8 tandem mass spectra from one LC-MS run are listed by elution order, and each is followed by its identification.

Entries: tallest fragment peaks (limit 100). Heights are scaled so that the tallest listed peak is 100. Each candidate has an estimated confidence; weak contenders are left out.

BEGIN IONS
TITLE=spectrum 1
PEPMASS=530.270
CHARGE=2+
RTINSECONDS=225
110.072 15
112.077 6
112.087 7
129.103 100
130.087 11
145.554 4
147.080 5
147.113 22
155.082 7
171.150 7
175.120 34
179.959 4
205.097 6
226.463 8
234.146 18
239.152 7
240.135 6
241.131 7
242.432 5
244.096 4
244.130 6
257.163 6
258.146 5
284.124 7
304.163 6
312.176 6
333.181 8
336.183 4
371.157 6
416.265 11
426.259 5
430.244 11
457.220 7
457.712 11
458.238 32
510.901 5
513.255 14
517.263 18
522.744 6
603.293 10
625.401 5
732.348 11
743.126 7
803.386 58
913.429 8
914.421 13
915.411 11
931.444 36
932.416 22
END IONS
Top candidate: KQAEQYHR
Confidence in the match: 99%
Calculated mass: 1058.5257 Da
What each peak is:
  803.386 y6
  931.444 y7
  175.120 y1
  110.072 immonium H
  914.421 y7-NH3
  457.712 y7-NH3++
  732.348 y5
  913.429 y7-H2O
  457.220 y7-H2O++
  112.087 immonium R-NH3
  239.152 b2-H2O
  240.135 b2-NH3
  312.176 y2
  257.163 b2

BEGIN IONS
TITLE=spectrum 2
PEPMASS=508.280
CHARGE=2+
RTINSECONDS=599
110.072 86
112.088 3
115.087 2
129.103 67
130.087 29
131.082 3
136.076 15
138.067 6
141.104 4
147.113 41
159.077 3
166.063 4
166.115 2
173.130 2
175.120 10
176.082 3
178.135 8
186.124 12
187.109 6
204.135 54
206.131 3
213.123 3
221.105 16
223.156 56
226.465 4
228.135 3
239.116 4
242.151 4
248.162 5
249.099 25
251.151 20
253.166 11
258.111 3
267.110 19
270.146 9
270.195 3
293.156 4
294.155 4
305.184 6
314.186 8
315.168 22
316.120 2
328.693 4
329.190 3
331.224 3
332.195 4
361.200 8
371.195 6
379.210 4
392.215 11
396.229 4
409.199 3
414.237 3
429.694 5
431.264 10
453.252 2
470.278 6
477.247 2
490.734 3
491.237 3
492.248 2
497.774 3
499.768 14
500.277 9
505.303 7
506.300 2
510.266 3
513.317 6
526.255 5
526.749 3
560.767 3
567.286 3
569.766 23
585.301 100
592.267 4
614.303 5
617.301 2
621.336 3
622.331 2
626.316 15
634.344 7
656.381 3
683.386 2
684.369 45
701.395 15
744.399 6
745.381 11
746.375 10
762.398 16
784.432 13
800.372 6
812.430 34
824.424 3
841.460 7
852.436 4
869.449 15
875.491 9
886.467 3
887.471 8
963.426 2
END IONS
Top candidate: LRAEDVQGK
Confidence in the match: 99%
Calculated mass: 1014.5458 Da
What each peak is:
  585.301 b5
  129.103 y1-H2O
  204.135 y2
  684.369 b6
  147.113 y1
  812.430 b7
  130.087 y1-NH3
  315.168 y3-NH3
  869.449 b8
  499.768 precursor-NH3++
  784.432 a7
  186.124 y2-H2O
  253.166 b2-NH3
  431.264 y4
  746.375 y7
  314.186 y3-H2O
  841.460 a8
  470.278 b4
  187.109 y2-NH3
  332.195 y3
  852.436 b8-NH3
  293.156 b5++
  270.195 b2
  414.237 y4-NH3
  567.286 b5-H2O
  112.088 immonium R-NH3
  656.381 a6
  453.252 b4-NH3

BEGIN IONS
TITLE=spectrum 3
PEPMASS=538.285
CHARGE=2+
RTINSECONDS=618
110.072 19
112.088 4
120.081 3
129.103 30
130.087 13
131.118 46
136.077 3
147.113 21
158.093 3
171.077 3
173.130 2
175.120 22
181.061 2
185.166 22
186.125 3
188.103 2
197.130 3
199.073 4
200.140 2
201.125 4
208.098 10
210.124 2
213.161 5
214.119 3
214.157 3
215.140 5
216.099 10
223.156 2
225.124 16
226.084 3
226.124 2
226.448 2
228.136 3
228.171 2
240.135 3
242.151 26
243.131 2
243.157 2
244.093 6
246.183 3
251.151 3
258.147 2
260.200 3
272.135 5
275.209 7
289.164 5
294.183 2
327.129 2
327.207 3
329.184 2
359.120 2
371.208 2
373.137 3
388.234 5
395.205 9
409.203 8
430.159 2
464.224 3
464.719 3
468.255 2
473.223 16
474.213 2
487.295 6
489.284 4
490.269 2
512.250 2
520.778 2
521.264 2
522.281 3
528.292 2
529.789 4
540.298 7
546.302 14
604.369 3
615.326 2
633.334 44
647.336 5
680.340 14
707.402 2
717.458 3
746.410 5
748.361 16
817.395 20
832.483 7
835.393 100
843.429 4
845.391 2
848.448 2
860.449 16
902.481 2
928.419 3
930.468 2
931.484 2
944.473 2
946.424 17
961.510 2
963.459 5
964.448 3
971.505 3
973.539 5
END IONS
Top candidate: NEDIETVKK
Confidence in the match: 90%
Calculated mass: 1074.5557 Da
What each peak is:
  129.103 y1-H2O
  147.113 y1
  130.087 y1-NH3
  216.099 a2
  832.483 y7
  275.209 y2
  244.093 b2
  604.369 y5
  717.458 y6
  226.084 b2-H2O
  359.120 b3

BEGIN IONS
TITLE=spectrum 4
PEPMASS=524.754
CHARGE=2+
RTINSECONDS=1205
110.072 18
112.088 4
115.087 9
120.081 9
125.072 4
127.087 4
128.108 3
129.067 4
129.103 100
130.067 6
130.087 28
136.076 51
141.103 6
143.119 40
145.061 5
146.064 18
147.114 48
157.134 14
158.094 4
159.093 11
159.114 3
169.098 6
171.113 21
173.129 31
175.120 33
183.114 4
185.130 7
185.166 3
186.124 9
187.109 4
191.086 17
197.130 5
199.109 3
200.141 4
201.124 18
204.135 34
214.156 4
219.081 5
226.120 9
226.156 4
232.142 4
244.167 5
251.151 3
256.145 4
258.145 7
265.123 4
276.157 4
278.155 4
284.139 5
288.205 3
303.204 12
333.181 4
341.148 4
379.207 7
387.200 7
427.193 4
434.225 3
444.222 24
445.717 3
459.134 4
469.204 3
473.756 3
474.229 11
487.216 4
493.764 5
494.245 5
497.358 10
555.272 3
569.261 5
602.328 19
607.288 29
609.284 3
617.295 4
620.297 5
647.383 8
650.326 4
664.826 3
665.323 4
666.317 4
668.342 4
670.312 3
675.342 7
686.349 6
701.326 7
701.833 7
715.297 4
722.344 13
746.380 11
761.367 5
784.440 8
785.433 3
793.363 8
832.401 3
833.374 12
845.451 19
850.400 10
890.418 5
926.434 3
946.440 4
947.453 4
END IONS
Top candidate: TPQDLDTMK
Confidence in the match: 99%
Calculated mass: 1047.4907 Da
What each peak is:
  129.103 y1-H2O
  147.114 y1
  130.087 y1-NH3
  171.113 a2
  722.344 y6
  833.374 y7-NH3
  474.229 y8++
  850.400 y7
  379.207 y3
  947.453 y8
  278.155 y2
  832.401 y7-H2O
  555.272 b5
  670.312 b6
  199.109 b2

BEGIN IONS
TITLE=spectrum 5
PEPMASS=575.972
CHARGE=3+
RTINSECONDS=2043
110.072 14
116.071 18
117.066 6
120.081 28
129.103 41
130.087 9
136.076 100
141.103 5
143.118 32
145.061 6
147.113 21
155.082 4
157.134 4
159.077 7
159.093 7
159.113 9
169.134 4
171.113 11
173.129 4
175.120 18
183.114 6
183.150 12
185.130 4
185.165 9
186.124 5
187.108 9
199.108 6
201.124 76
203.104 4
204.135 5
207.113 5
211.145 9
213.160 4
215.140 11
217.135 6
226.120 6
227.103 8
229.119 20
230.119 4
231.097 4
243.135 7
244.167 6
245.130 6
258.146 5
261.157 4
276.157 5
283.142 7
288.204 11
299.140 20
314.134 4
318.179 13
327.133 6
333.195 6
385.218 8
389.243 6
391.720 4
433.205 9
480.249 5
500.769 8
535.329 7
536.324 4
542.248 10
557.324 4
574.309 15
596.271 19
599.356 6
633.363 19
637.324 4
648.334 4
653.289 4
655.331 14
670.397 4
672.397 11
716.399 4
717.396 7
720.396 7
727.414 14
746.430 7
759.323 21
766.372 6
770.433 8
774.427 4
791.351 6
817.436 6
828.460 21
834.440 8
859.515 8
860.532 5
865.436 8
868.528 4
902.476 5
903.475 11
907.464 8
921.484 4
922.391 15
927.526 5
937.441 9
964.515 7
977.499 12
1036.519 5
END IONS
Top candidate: GSPESVELVTGATIHTK
Confidence in the match: 90%
Calculated mass: 1724.8945 Da
What each peak is:
  129.103 y1-H2O
  147.113 y1
  828.460 y8
  116.071 y2-NH3++
  727.414 y7
  110.072 immonium H
  130.087 y1-NH3
  385.218 y3
  117.066 a2
  599.356 y5
  145.061 b2
  927.526 y9
  670.397 y6

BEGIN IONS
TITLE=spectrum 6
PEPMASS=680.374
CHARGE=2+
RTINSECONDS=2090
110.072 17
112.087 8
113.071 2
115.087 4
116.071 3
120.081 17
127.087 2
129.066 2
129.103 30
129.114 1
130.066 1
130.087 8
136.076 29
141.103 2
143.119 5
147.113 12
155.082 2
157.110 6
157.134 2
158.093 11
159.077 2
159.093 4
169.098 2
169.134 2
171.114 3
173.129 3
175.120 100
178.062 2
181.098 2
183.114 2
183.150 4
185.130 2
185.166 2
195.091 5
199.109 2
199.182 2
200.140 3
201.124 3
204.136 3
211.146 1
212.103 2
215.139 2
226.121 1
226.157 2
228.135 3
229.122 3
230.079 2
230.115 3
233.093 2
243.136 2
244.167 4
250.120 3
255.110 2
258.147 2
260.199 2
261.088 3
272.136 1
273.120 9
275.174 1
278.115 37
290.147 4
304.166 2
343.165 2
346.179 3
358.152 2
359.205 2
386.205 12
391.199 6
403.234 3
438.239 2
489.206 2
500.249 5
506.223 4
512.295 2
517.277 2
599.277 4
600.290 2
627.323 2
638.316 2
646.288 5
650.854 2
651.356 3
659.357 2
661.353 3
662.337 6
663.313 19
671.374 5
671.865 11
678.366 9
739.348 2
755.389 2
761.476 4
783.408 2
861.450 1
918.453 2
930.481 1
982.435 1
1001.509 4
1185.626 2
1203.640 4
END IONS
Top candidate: RPTEDIAFAIAR
Confidence in the match: 95%
Calculated mass: 1358.7306 Da
What each peak is:
  175.120 y1
  120.081 immonium F
  671.865 precursor-NH3++
  158.093 y1-NH3
  112.087 immonium R-NH3
  157.110 y1-H2O
  671.374 precursor-H2O++
  1203.640 y11
  599.277 b5
  761.476 y7
  1001.509 b9
  403.234 internal IAFA
  783.408 b7
  1185.626 b11
  129.114 a1
  930.481 b8

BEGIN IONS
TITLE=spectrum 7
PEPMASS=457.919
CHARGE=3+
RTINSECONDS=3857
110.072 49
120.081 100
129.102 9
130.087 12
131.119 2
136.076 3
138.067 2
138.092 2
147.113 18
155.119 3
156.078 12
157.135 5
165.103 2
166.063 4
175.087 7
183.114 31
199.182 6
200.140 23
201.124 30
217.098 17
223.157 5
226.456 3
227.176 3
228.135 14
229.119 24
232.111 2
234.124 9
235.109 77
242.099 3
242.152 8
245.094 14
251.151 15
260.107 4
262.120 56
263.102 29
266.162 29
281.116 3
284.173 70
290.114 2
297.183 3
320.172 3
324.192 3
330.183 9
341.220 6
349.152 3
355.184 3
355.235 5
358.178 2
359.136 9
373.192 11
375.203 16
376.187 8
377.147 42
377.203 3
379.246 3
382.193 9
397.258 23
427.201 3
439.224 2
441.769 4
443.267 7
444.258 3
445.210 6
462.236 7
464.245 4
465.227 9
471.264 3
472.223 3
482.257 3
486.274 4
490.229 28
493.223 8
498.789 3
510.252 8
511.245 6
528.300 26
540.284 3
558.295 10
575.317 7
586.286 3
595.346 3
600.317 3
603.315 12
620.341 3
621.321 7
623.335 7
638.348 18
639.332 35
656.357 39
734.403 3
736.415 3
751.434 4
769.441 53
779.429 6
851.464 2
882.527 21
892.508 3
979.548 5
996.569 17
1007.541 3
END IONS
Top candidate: LDFNLLQMLHK
Confidence in the match: 99%
Calculated mass: 1370.7380 Da
What each peak is:
  120.081 immonium F
  235.109 internal DF-CO
  284.173 y2
  262.120 internal FN
  769.441 y6
  110.072 immonium H
  377.147 internal DFN
  656.357 y5
  639.332 y5-NH3
  201.124 a2
  263.102 internal DF
  266.162 y2-H2O
  490.229 b4
  528.300 y4
  229.119 b2
  200.140 internal NL-CO
  397.258 y3
  882.527 y7
  147.113 y1
  996.569 y8
  375.203 internal FNL
  251.151 internal LH
  228.135 internal NL
  603.315 b5
  130.087 y1-NH3
  373.192 internal LQM
  129.102 y1-H2O
  382.193 internal MLH
  234.124 internal FN-CO
  242.152 internal LQ
  510.252 internal QMLH
  376.187 b3
  462.236 a4
  575.317 a5
  621.321 y10-NH3++
  341.220 internal NLL
  199.182 internal LL-CO
  979.548 y8-NH3
  223.157 internal LH-CO
  355.235 internal LLQ
  486.274 internal LLQM
  260.107 internal QM
  441.769 y7++
  498.789 y8++
  320.172 y5-NH3++
  227.176 internal LL
  586.286 b5-NH3
  379.246 y3-H2O
  472.223 b4-H2O
  358.178 b3-H2O
  232.111 internal QM-CO

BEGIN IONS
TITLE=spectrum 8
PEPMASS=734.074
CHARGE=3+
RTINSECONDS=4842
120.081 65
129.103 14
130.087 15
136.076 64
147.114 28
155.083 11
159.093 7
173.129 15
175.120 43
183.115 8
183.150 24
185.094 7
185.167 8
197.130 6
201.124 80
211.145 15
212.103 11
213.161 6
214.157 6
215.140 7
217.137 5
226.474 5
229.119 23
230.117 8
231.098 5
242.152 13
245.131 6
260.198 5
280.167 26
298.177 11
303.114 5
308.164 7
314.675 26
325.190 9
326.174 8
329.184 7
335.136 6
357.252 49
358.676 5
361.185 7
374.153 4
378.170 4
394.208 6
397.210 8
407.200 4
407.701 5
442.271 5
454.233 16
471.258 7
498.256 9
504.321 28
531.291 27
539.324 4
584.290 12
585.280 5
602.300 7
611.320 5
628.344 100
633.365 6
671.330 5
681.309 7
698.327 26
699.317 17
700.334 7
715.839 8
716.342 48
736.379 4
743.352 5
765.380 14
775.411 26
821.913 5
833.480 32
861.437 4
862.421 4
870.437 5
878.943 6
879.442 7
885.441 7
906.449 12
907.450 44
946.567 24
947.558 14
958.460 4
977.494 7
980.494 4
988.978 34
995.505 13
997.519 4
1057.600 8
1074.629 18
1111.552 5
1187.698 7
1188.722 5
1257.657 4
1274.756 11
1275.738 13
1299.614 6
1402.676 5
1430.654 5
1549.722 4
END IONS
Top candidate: QTIAGMNPLSIQLVTEFPIK
Confidence in the match: 99%
Calculated mass: 2199.1973 Da
What each peak is:
  120.081 immonium F
  357.252 y3
  716.342 b7
  833.480 y7
  504.321 y4
  147.114 y1
  280.167 internal PLS-H2O
  698.327 b7-H2O
  946.567 y8
  1074.629 y9
  699.317 b7-NH3
  454.233 b5-NH3
  130.087 y1-NH3
  129.103 y1-H2O
  242.152 internal IAG
  995.505 b10-H2O
  584.290 b6-H2O
  212.103 b2-H2O
  1274.756 y11
  298.177 internal PLS
  325.190 b3-H2O
  397.210 b4-NH3
  230.117 b2
  326.174 b3-NH3
  1057.600 y9-NH3
  602.300 b6
  329.184 internal SIQ
  471.258 b5
  1187.698 y10
  633.365 y5
  260.198 y2
  585.280 b6-NH3
  442.271 internal LSIQ
  303.114 internal GMN
  374.153 internal AGMN
  539.324 internal PLSIQ
  378.170 internal TEF

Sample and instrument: The proteins were cleaved with trypsin. Fragmented using HCD.